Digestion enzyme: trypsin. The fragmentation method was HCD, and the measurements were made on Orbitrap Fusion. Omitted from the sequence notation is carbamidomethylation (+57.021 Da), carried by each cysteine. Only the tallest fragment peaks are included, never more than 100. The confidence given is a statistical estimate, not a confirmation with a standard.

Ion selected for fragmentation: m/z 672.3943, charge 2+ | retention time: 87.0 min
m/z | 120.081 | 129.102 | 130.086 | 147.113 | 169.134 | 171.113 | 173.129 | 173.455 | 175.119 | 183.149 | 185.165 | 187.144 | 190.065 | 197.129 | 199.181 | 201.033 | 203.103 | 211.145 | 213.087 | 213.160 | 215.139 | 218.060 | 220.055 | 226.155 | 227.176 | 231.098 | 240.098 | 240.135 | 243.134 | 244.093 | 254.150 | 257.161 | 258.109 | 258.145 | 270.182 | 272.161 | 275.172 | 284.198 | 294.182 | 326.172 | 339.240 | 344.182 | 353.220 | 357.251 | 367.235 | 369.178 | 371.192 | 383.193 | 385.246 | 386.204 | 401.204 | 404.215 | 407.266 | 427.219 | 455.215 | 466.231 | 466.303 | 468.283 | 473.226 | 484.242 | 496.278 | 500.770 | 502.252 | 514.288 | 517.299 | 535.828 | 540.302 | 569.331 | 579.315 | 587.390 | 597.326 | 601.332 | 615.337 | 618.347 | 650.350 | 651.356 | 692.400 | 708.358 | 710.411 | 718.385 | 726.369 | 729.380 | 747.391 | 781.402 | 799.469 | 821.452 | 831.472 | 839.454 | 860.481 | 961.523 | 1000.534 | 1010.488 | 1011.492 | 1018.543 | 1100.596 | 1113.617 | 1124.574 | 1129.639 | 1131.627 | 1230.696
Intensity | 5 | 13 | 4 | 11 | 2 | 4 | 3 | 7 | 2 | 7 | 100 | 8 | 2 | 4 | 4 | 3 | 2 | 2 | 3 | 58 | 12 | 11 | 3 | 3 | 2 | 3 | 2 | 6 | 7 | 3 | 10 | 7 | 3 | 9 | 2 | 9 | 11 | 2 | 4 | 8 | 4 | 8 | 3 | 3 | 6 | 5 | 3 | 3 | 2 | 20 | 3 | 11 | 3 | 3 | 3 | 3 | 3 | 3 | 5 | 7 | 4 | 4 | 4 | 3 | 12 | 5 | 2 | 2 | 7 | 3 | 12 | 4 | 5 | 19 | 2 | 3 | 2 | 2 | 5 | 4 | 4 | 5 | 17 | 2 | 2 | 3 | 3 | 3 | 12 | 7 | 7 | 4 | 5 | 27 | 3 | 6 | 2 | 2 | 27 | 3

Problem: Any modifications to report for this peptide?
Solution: No reportable modification.

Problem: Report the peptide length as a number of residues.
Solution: A total of 12 residues.

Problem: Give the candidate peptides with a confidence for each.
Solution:
* IVLGTLETIEQK, probability 99%

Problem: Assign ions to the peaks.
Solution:
* 147.113 = y1
* 275.172 = y2
* 404.215 = y3
* 517.299 = y4
* 618.347 = y5
* 747.391 = y6
* 860.481 = y7
* 961.523 = y8
* 1018.543 = y9
* 1131.627 = y10
* 1230.696 = y11
* 213.160 = b2
* 129.102 = y1-18
* 130.086 = y1-17
* 257.161 = y2-18
* 258.145 = y2-17
* 386.204 = y3-18
* 729.380 = y6-18
* 1000.534 = y9-18
* 500.770 = y9-18^2
* 1113.617 = y10-18
* 466.303 = b5-18
* 185.165 = a2
* 171.113 = LG internal
* 187.144 = TL-28 internal
* 197.129 = TL-18 internal
* 203.103 = ET-28 internal
* 213.087 = ET-18 internal
* 215.139 = TL internal
* 231.098 = ET internal
* 240.098 = EQ-18 internal
* 243.134 = LE internal
* 254.150 = LGT-18 internal
* 258.109 = EQ internal
* 270.182 = VLG internal
* 272.161 = LGT internal
* 326.172 = TLE-18 internal
* 344.182 = TLE internal
* 371.192 = IEQ internal
* 385.246 = LGTL internal
* 401.204 = GTLE internal
* 473.226 = ETIE internal

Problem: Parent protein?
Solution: Precorrin-4 C(11)-methyltransferase (cobM, D5R9Z9), residues 204 to 215.

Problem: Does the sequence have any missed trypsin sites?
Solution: None were missed.

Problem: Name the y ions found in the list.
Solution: y1, y2, y3, y4, y5, y6, y7, y8, y9, y10 and y11.

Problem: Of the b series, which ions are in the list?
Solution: b2.